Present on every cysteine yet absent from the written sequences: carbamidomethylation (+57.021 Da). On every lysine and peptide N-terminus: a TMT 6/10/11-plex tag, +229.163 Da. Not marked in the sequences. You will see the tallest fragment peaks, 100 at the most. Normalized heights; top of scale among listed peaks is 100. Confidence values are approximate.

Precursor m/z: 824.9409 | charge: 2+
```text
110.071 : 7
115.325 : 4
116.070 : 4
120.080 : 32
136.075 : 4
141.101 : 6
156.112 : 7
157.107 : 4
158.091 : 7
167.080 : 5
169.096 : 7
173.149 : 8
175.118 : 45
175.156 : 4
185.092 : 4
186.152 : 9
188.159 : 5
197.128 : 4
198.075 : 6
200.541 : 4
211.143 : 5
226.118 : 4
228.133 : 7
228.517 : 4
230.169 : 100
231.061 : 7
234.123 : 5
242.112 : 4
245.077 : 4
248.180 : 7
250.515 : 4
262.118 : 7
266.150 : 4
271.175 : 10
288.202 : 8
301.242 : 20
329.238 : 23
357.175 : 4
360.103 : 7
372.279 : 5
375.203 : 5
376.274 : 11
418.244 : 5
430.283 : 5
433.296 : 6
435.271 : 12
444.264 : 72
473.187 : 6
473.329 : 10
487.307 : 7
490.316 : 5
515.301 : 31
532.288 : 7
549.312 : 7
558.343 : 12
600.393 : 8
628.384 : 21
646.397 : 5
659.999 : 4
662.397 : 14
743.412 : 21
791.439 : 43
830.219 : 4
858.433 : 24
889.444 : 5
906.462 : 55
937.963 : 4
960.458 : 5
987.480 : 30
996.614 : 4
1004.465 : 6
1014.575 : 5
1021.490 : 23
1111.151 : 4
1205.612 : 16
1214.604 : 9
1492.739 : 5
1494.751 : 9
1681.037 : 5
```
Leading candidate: VDALN(deam)DEINFLR
Assignment confidence: 0.99
Formula: C70[13C]4H118N17[15N]O24
Theoretical neutral mass: 1647.8671 Da
Share of listed intensity explained: 76%
Bonds covered: 11 of 11
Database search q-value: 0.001
Source protein: Keratin, type II cytoskeletal 7 (KRT7, P08729)
Protein's organism: Homo sapiens
Measured neutral mass: 1647.867 Da
Explained peaks:
| m/z | ion |
|---|---|
| 175.118 | y1 |
| 288.202 | y2 |
| 435.271 | y3 |
| 549.312 | y4 |
| 662.397 | y5 |
| 791.439 | y6 |
| 906.462 | y7 |
| 1021.490 | y8 |
| 1205.612 | y10 |
| 329.238 | b1 |
| 444.264 | b2 |
| 515.301 | b3 |
| 628.384 | b4 |
| 743.412 | b5 |
| 858.433 | b6 |
| 987.480 | b7 |
| 1214.604 | b9 |
| 157.107 | y1-H2O |
| 158.091 | y1-NH3 |
| 271.175 | y2-NH3 |
| 418.244 | y3-NH3 |
| 532.288 | y4-NH3 |
| 889.444 | y7-NH3 |
| 1004.465 | y8-NH3 |
| 301.242 | a1 |
| 487.307 | a3 |
| 600.393 | a4 |
| 228.133 | internal IN |
| 231.061 | internal N(deam)D |
| 234.123 | internal NF-CO |
| 245.077 | internal DE |
| 262.118 | internal NF |
| 357.175 | internal EIN |
| 360.103 | internal N(deam)DE |
| 375.203 | internal INF |
| 473.187 | internal LN(deam)DE |
| 120.080 | imm. F |
| 230.169 | intact tag |

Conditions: Taxon: Homo sapiens. Experimental condition: strain: HuCCT1; material: biliary tract cancer cells; extract: IMAC phosphopeptide enrichment. The peptides come from proteins digested with trypsin. Instrument: Q Exactive.